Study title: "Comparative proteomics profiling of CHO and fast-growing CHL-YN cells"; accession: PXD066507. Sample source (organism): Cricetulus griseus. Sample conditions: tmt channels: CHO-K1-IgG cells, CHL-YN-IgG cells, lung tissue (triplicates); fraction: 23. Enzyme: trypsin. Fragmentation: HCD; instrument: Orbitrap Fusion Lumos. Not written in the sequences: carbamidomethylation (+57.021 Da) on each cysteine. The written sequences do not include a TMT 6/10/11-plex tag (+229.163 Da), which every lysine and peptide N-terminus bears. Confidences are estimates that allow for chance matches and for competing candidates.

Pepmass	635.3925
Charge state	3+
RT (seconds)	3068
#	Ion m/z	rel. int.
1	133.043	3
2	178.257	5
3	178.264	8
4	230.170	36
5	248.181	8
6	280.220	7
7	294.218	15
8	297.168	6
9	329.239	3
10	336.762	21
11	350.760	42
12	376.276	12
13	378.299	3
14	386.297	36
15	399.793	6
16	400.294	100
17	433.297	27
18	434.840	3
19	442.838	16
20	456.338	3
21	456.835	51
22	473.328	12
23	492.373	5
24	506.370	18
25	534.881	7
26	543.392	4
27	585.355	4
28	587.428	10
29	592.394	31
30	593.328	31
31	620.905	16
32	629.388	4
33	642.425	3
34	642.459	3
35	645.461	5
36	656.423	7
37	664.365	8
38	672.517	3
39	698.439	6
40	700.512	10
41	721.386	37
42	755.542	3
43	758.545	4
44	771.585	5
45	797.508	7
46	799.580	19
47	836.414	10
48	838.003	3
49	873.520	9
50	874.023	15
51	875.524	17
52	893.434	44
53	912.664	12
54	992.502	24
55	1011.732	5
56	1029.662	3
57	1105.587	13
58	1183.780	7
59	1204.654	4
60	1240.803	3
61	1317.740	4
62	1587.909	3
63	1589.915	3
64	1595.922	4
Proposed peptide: KLVIVGDGACGK
How sure: 99%
Competing matches: none found
Modifications: only the fixed ones
Molecular formula: C76[13C]12H153N18[15N]3O22S
Measured neutral mass: 1903.156 Da
Residues whose order the peaks leave open: none
Peak identities: y1 at 376.276 | y2 at 433.297 | y3 at 593.328 | y3^2+ at 297.168 | y4 at 664.365 | y5 at 721.386 | y6 at 836.414 | y7 at 893.434 | y8 at 992.502 | y9 at 1105.587 | y10 at 1204.654 | y11 at 1317.740 | b1 at 587.428 | b1^2+ at 294.218 | b2 at 700.512 | b2^2+ at 350.760 | b3 at 799.580 | b3^2+ at 400.294 | b4 at 912.664 | b4^2+ at 456.835 | b5 at 1011.732 | b5^2+ at 506.370 | b6^2+ at 534.881 | b7 at 1183.780 | b7^2+ at 592.394 | b8 at 1240.803 | b8^2+ at 620.905 | b9^2+ at 656.423 | a2 at 672.517 | a3 at 771.585 | prec-H2O^3+ at 629.388 | immonium C(cam) at 133.043 | intact tag at 230.170